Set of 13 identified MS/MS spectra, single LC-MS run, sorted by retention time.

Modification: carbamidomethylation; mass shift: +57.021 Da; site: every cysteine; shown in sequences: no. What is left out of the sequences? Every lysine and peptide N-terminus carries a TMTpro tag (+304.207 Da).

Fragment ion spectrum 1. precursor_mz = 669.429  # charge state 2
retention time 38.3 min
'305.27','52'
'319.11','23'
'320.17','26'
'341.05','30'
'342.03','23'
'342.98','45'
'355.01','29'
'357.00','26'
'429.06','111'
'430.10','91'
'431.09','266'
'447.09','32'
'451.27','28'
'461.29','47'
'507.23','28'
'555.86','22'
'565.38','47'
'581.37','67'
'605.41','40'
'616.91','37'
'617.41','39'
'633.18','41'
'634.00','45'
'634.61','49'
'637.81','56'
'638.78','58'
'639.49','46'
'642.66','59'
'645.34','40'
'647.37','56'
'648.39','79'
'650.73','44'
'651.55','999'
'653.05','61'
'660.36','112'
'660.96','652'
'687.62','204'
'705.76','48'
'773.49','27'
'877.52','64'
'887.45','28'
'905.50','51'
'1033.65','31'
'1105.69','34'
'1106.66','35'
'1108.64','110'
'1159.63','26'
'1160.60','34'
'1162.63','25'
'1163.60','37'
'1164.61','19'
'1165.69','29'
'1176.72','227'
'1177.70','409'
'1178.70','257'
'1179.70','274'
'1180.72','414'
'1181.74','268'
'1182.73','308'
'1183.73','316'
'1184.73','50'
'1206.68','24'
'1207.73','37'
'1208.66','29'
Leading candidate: RAIQGGK
ID confidence: highly likely, 85%
Competing matches: none of these (less likely, 15%)
Backbone bonds with an ion: 4 of 6
Taxon: Streptomyces formicae
Precursor neutral mass: 1336.843 Da
Matched peaks: {"prec-H2O^2": 660.36, "y6": 877.52, "y3": 565.38, "b1": 461.29, "b3": 645.34, "a3": 617.41, "b6": 887.45, "y1": 451.27, "b4": 773.49}

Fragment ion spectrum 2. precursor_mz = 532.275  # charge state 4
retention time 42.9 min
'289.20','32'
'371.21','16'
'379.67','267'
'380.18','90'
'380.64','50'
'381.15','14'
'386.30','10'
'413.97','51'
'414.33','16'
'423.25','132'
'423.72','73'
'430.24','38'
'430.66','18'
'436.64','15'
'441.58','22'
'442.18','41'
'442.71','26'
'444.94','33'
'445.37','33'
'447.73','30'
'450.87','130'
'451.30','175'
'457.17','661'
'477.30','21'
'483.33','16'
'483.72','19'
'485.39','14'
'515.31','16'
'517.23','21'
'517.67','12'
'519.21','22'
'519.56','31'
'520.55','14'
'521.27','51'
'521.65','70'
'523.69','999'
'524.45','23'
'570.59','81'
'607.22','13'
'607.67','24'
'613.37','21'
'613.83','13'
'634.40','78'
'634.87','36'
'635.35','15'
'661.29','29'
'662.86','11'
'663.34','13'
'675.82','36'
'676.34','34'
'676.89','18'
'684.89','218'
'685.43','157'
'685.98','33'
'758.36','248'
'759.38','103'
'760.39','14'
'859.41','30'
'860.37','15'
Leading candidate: LRQHNWQTPENENR
ID confidence: highly likely, 90%
Backbone bonds with an ion: 4 of 13
Taxon: Streptomyces formicae
Precursor neutral mass: 2125.071 Da
Matched peaks: {"b8^3": 457.17, "y6^2": 379.67, "y6": 758.36, "b8^2": 684.89, "b7^3": 423.25, "y6 M+1": 759.38, "b7^2": 634.40, "y7^2": 430.24, "y2": 289.20, "y7": 859.41, "y5": 661.29, "y7 M+1": 860.37}

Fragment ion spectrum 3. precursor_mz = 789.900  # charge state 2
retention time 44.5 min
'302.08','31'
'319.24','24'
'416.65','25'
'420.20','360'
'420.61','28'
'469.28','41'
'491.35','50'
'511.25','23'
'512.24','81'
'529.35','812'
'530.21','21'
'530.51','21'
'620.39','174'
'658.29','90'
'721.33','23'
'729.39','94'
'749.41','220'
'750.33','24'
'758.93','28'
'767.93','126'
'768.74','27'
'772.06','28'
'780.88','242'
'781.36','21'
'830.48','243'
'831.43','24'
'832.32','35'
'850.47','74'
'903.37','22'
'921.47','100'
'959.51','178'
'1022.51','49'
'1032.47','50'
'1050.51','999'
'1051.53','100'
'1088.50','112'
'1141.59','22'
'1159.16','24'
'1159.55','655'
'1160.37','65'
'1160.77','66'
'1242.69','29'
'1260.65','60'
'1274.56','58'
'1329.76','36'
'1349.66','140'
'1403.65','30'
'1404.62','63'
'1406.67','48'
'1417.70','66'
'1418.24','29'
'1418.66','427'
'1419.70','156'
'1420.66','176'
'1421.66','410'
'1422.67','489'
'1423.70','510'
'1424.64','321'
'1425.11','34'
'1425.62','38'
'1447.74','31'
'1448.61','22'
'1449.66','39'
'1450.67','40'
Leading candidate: DAEETAEPISGR
ID confidence: almost certain, 99%
Backbone bonds with an ion: 9 of 11
Taxon: Streptomyces formicae
Precursor neutral mass: 1577.785 Da
Matched peaks: {"b7": 1050.51, "y5": 529.35, "y11": 1159.55, "b1": 420.20, "y8": 830.48, "prec-H2O^2": 780.88, "b4": 749.41, "y9": 959.51, "b3": 620.39, "y10": 1088.50, "b6": 921.47, "b7 M+1": 1051.53, "y7": 729.39, "y6": 658.29, "y5-NH3": 512.24, "b5": 850.47, "y11 M+1": 1160.37, "b11": 1404.62, "b9": 1260.65, "b7-H2O": 1032.47, "b2": 491.35, "a7": 1022.51, "b10-H2O": 1329.76, "y3-NH3": 302.08, "b9-H2O": 1242.69, "b4 M+1": 750.33, "y8 M+1": 831.43, "y3": 319.24, "a4": 721.33, "y5-H2O": 511.25, "b6-H2O": 903.37, "y11-H2O": 1141.59, "y5 M+1": 530.21}

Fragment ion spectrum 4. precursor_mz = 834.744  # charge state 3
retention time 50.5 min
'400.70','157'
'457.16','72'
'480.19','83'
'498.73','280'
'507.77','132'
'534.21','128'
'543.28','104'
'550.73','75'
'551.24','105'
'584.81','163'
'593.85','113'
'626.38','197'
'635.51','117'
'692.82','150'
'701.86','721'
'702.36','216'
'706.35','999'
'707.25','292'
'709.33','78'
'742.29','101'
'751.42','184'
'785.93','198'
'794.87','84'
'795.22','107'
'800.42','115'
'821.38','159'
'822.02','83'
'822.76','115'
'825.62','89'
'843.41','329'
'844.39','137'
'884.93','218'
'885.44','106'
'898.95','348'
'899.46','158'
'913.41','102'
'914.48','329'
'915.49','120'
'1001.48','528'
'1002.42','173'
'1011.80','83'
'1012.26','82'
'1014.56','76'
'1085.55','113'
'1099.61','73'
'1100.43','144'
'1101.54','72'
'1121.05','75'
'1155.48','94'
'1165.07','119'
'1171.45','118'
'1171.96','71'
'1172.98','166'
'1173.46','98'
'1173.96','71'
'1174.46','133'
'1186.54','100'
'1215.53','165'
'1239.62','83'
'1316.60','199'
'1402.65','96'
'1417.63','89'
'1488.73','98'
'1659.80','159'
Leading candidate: HENDITATTDVSAHPEFASR
ID confidence: almost certain, 99%
Backbone bonds with an ion: 13 of 19
Taxon: Streptomyces formicae
Precursor neutral mass: 2501.210 Da
Matched peaks: {"y6": 706.35, "b10^2": 701.86, "y9": 1001.48, "b14^2": 898.95, "y7": 843.41, "y8": 914.48, "y6 M+1": 707.25, "y12": 1316.60, "b12-H2O^2": 785.93, "b11^2": 751.42, "y9 M+1": 1002.42, "y11": 1215.53, "b13": 1659.80, "b13-H2O^2": 821.38, "b4^2": 400.70, "b10-H2O^2": 692.82, "y10": 1100.43, "y7 M+1": 844.39, "b6^2": 507.77, "y8 M+1": 915.49, "b4": 800.42, "b7 or b17^2": 1085.55, "a5": 885.44, "y10^2": 551.24, "a2 or b7^2": 543.28, "b5": 913.41, "b8": 1186.54, "y14": 1488.73, "b10": 1402.65, "y13": 1417.63, "b12^2": 794.87, "y4": 480.19, "b16^2": 1012.26, "y13^2": 709.33, "b6": 1014.56, "b18^2": 1121.05, "y10 M+1": 1101.54, "b5^2": 457.16}

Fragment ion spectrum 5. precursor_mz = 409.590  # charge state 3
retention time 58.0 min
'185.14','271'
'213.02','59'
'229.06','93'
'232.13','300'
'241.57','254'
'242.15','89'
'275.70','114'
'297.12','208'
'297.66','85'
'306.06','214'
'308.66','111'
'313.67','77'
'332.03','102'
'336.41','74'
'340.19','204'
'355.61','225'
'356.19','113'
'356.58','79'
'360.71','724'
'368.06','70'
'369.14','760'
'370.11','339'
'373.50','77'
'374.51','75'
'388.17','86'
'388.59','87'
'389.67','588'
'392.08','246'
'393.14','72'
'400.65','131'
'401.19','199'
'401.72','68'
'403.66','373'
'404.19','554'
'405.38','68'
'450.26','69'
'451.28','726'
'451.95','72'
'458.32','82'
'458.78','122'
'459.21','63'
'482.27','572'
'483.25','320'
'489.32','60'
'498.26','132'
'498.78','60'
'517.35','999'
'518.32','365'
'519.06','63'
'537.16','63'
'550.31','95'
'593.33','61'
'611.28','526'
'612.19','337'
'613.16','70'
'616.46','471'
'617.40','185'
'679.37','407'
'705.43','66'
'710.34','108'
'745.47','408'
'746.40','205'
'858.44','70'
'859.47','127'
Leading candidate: VIVELHGR
ID confidence: almost certain, 99%
Backbone bonds with an ion: 5 of 7
Taxon: Streptomyces formicae
Precursor neutral mass: 1225.748 Da
Matched peaks: {"b2": 517.35, "y3": 369.14, "y4": 482.27, "y5": 611.28, "b3": 616.46, "b4": 745.47, "prec-H2O^3": 403.66, "b2 M+1": 518.32, "y2": 232.13, "y3^2": 185.14, "y4^2": 241.57, "y6^2": 355.61, "y5^2": 306.06, "y5-H2O^2": 297.12, "b4 M+1": 746.40, "b3 M+1": 617.40, "b6^2": 498.26, "y6": 710.34, "b5": 858.44, "y5-H2O": 593.33}

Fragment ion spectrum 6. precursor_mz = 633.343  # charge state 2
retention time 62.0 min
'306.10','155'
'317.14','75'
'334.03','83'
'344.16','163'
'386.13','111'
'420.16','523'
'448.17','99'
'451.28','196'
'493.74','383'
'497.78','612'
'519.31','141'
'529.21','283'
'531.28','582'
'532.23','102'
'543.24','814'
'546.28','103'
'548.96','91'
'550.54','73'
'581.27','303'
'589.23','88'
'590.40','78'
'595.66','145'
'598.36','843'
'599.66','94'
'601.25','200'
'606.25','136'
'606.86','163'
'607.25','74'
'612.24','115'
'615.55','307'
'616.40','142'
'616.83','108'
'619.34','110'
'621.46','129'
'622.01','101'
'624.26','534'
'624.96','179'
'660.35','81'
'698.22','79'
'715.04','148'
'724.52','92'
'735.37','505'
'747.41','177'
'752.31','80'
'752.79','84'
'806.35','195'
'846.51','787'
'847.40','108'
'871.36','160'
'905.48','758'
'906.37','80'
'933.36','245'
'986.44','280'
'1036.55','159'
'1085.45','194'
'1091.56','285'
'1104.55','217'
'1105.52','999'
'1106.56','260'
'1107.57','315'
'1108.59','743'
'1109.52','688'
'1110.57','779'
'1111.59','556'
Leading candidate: DVSEAVWR
ID confidence: almost certain, 99%
Backbone bonds with an ion: 7 of 7
Taxon: Streptomyces formicae
Precursor neutral mass: 1264.671 Da
Matched peaks: {"y7": 846.51, "b6": 905.48, "y4": 531.28, "prec-H2O^2": 624.26, "b1": 420.16, "b4": 735.37, "b7": 1091.56, "b5": 806.35, "y6": 747.41, "y2-NH3": 344.16, "b2": 519.31, "b3": 606.25, "y7 M+1": 847.40, "y4 M+1": 532.23, "y5": 660.35, "b6 M+1": 906.37}

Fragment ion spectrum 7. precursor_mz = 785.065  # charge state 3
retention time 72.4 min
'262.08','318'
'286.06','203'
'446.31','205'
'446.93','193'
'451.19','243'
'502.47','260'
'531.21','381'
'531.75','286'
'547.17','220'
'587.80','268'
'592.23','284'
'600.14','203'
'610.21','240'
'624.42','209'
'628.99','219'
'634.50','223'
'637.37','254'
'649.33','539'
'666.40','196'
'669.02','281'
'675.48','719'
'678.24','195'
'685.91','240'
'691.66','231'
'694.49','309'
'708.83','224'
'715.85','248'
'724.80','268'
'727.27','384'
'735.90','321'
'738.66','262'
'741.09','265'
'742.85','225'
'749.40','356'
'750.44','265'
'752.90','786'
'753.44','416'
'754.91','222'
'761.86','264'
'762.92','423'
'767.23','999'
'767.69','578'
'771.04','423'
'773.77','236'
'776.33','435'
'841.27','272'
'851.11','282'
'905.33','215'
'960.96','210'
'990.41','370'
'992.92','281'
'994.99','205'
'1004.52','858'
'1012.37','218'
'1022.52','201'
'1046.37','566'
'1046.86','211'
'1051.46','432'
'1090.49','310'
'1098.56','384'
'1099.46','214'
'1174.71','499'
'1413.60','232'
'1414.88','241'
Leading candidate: DDGSVLLGLQNDTSSGDISR
ID confidence: highly likely, 90%
Backbone bonds with an ion: 9 of 19
Taxon: Streptomyces formicae
Precursor neutral mass: 2352.173 Da
Matched peaks: {"b7": 1004.52, "y13^2": 675.48, "b18^2": 1046.37, "b9": 1174.71, "y10": 1051.46, "b17^2": 990.41, "y2": 262.08, "b19^2": 1090.49, "b3": 592.23, "b11^2": 708.83, "y5": 547.17, "y13-H2O^2": 666.40}

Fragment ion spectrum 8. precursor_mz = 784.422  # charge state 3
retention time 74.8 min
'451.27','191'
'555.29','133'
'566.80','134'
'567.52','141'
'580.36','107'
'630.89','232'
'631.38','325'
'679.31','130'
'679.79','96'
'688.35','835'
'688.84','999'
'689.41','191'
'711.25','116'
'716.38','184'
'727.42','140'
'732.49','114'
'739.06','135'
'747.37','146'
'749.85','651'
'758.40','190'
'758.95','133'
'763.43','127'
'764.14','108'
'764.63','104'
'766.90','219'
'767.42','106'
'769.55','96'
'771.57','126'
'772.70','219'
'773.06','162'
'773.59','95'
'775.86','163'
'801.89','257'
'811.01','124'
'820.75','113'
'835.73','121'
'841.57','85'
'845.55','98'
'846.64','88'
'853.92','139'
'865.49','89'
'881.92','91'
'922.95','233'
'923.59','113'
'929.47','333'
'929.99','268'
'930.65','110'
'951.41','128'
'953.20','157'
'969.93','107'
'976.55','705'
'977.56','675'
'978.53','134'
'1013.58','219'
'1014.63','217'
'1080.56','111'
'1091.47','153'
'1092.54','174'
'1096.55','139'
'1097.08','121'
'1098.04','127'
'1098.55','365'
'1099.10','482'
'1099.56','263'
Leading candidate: RVSAVLGTGDDPEVAEYLR
ID confidence: highly likely, 90%
Backbone bonds with an ion: 5 of 18
Taxon: Streptomyces formicae
Precursor neutral mass: 2350.244 Da
Matched peaks: {"b11^2": 688.84, "y8": 976.55, "b10^2": 630.89, "y3": 451.27, "y9": 1091.47, "y13^2": 711.25, "y4": 580.36}

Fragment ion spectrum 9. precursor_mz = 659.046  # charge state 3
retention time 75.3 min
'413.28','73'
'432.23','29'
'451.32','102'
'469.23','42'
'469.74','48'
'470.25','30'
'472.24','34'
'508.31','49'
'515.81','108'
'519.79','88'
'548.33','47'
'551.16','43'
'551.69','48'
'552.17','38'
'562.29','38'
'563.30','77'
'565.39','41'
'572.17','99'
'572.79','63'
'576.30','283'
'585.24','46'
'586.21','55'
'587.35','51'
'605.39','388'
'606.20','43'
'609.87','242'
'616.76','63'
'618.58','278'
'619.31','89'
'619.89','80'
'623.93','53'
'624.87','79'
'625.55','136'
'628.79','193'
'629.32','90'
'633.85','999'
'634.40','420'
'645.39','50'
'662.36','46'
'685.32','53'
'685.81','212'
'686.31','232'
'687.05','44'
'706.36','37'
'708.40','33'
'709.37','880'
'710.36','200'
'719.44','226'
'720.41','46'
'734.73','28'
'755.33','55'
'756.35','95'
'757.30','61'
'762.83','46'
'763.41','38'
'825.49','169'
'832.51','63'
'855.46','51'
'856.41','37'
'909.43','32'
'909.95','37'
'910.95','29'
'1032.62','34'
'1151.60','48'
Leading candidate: AAFDPHSLLNPGK
ID confidence: almost certain, 99%
Backbone bonds with an ion: 8 of 12
Taxon: Streptomyces formicae
Precursor neutral mass: 1974.116 Da
Matched peaks: {"y9^2": 633.85, "b4": 709.37, "y3": 605.39, "b3-H2O or y8-H2O^2": 576.30, "b10^2": 686.31, "y4": 719.44, "b4 M+1": 710.36, "b9^2": 628.79, "b7^2": 515.81, "y1": 451.32, "b8^2": 572.17, "b9-H2O^2": 619.89, "y5": 832.51, "y2": 508.31, "y4 M+1": 720.41, "y3 M+1": 606.20, "y7": 1032.62, "b6^2": 472.24}

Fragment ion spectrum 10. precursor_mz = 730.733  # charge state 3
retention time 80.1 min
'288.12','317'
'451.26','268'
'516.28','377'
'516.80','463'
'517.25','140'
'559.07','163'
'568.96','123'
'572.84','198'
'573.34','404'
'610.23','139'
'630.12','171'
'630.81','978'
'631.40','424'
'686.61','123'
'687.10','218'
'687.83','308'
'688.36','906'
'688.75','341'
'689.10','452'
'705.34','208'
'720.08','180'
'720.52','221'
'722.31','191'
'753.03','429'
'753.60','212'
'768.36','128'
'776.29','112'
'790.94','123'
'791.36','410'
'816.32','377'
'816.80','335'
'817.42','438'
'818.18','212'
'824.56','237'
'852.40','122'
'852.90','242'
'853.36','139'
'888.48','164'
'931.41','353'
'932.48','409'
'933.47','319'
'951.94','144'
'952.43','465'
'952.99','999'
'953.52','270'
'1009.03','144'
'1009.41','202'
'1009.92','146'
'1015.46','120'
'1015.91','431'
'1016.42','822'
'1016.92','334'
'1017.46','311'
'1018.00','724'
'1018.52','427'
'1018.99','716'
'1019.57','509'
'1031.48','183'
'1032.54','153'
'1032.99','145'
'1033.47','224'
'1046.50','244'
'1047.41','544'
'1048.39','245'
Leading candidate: RAPLFAALDDEQAAELR
ID confidence: highly likely, 90%
Backbone bonds with an ion: 8 of 16
Precursor neutral mass: 2189.177 Da
Matched peaks: {"b9^2": 630.81, "b10^2": 688.36, "b15^2": 952.43, "b8^2": 573.34, "b7^2": 516.28, "y7": 816.32, "y8": 931.41, "b12^2": 816.80, "y2": 288.12, "y9": 1046.50, "b7": 1031.48, "y5": 559.07, "b7 M+1": 1032.54, "b16^2": 1009.03, "b13^2": 852.40}

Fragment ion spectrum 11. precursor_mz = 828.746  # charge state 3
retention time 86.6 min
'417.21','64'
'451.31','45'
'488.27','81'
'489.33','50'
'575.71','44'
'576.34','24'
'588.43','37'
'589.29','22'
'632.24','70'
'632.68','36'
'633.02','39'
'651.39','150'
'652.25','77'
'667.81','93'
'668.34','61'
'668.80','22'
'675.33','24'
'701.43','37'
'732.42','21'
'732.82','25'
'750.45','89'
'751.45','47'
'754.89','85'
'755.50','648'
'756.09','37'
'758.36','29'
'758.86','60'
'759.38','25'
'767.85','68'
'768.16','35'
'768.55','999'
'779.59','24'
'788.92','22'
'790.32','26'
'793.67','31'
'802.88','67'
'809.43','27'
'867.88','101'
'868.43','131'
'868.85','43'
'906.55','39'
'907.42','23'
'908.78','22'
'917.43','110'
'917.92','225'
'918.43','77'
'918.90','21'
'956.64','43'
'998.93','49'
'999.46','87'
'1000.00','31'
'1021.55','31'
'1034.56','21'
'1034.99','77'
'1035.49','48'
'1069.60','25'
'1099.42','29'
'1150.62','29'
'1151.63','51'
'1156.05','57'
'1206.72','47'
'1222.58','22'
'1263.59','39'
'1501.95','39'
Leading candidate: VAAECAEDLAEDGVVYAEIR
ID confidence: highly likely, 90%
Backbone bonds with an ion: 8 of 19
Taxon: Streptomyces formicae
Precursor neutral mass: 2483.216 Da
Matched peaks: {"b15^2": 917.92, "y5": 651.39, "b14^2": 867.88, "y12^2 or b10^2": 667.81, "y6": 750.45, "b16^2": 999.46, "y4": 488.27, "y5 M+1": 652.25, "y3": 417.21, "b7": 1035.49, "y6 M+1": 751.45, "b9": 1263.59, "y9": 1021.55, "b4": 675.33, "b17^2": 1034.56}

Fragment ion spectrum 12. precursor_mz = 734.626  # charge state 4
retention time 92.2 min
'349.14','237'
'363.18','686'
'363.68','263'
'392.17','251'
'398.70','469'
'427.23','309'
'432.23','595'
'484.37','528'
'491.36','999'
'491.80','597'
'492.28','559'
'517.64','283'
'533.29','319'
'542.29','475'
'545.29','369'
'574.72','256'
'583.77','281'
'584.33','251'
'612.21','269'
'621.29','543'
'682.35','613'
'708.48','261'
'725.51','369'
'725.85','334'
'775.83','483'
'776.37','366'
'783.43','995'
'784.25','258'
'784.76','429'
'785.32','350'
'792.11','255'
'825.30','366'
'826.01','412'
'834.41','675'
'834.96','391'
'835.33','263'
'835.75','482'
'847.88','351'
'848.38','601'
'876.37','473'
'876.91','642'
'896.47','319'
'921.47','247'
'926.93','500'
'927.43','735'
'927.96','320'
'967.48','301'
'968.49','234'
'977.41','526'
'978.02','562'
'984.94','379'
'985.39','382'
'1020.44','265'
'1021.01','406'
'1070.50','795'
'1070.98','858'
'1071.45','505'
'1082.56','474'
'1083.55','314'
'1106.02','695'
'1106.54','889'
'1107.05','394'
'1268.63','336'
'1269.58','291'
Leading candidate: SVPHAGETTGPETVWDALTHLGAER
ID confidence: almost certain, 99%
Backbone bonds with an ion: 17 of 24
Taxon: Streptomyces formicae
Precursor neutral mass: 2934.475 Da
Matched peaks: {"b2": 491.36, "y7": 783.43, "y21^2": 1106.54, "y20^2": 1070.98, "b14^2": 834.41, "y16^2": 876.91, "y6": 682.35, "b7^2": 491.80, "y4": 432.23, "b10^2": 621.29, "y18^2": 977.41, "y17^2": 926.93, "y10": 1082.56, "b5^2": 398.70, "b16^2": 984.94, "b4 or b12-H2O^2": 725.51, "y5": 545.29, "y15^2": 847.88, "y11": 1268.63, "y8": 896.47, "b6^2": 427.23, "y9": 967.48, "y11 M+1": 1269.58, "b17^2": 1020.44, "b4^2": 363.68, "y7 M+1": 784.25, "b1 or y7^2": 392.17, "b24^3": 921.47, "y9 M+1": 968.49}

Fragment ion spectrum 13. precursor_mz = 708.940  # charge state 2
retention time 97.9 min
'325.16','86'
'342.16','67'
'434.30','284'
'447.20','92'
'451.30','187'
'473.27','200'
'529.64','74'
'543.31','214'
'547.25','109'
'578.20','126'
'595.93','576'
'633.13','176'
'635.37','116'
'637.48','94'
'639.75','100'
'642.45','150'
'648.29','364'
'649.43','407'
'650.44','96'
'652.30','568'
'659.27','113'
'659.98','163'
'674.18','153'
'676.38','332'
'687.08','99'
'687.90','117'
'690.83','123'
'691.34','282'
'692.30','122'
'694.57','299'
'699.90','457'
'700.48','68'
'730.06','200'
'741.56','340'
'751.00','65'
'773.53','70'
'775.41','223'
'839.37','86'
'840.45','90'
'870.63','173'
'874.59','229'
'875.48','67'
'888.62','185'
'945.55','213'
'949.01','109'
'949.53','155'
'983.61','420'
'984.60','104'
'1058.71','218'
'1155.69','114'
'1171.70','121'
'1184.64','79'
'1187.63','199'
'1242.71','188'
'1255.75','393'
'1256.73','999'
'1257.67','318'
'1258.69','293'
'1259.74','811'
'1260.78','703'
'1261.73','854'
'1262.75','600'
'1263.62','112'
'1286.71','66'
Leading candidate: ELEVLGLLAR
ID confidence: almost certain, 99%
Backbone bonds with an ion: 9 of 9
Taxon: Streptomyces formicae
Precursor neutral mass: 1415.865 Da
Matched peaks: {"prec-H2O^2": 699.90, "y9": 983.61, "a3": 648.29, "y7": 741.56, "b3": 676.38, "b1": 434.30, "b4": 775.41, "b7": 1058.71, "b6": 945.55, "b9": 1242.71, "b5": 888.62, "y8": 870.63, "y6": 642.45, "b8": 1171.70, "b2": 547.25, "y9 M+1": 984.60, "y3-NH3": 342.16}

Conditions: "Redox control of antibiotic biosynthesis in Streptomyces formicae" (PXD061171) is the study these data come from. organism=Streptomyces formicae. Conditions of this sample: material: whole-cell biomass; medium: SFM agar; time: 5 days growth. Protease: trypsin. Note that the data were acquired on Orbitrap Eclipse with CID fragmentation. Fragment tolerance: 0.5 m/z.